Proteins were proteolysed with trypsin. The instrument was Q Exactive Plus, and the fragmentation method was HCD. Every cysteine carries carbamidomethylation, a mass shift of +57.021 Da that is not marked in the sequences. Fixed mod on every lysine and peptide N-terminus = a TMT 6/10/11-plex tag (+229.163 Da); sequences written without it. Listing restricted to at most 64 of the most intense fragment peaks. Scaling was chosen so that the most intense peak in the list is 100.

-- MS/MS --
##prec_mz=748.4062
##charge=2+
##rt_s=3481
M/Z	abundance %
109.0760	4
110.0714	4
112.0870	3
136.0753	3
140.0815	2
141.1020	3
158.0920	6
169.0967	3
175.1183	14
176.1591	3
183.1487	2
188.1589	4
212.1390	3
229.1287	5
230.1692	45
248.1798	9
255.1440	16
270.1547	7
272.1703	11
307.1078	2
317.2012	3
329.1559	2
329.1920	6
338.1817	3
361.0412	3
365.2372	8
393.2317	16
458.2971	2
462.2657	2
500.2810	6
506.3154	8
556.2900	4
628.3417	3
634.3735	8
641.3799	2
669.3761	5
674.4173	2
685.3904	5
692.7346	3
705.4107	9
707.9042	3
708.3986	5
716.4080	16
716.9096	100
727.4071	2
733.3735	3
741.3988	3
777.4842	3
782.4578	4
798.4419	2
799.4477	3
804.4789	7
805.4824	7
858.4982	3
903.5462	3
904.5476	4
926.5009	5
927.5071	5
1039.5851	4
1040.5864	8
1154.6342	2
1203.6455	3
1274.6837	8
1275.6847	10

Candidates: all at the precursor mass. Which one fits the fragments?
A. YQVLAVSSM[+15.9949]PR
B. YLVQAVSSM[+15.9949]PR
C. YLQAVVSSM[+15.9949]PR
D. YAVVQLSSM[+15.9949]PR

C
For the b and y ions, the match counts are 5 for A, 6 for B, 8 for C and 4 for D.

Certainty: 99%
Explained peaks: y1 175.1183, y2 272.1703, b1 393.2317, b2 506.3154, b3 634.3735, b4 705.4107, b5 804.4789, b6 903.5462, y1-NH3 158.0920, y2-NH3 255.1440, y6-CH4SO 628.3417, y7-CH4SO 727.4071, y8-CH4SO 798.4419, y9-CH4SO 926.5009, y10-CH4SO 1039.5851, a1 365.2372, p-CH4SO++ 716.4080, immonium R-NH3 112.0870, immonium Y 136.0753, tag ion 230.1692, b5 isotope 805.4824, y9-CH4SO isotope 927.5071